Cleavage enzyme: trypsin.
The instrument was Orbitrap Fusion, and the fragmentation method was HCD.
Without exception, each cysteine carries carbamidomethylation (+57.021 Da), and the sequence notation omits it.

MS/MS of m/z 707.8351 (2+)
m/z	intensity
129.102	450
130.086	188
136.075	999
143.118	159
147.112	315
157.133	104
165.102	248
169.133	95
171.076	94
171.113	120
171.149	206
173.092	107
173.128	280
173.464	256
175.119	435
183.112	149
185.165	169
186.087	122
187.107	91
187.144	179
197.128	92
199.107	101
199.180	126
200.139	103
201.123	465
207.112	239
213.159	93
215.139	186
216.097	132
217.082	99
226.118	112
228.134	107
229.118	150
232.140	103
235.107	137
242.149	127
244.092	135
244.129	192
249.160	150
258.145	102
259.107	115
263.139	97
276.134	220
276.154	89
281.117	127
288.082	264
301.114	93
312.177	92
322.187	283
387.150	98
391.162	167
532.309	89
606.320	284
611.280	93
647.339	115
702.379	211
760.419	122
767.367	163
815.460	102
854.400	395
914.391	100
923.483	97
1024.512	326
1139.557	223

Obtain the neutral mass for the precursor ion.
1413.656 Da, i.e. (m/z − 1.00728) × 2.

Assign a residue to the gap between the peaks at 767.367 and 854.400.
The step is 87.033; serine (S) has residue mass 87.032 and matches it.

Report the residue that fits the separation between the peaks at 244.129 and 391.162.
The spacing comes out at 147.033. That corresponds to methionine (M) with oxidation, residue mass 147.035.

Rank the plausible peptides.
  SGVM[Oxidation]GLSGVSSDFR	0.99

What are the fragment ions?
y1: 175.119
b3-H2O: 226.118
b3: 244.129
y2: 322.187
b4: 391.162
y5: 611.280
y7: 767.367
y8: 854.400
y10: 1024.512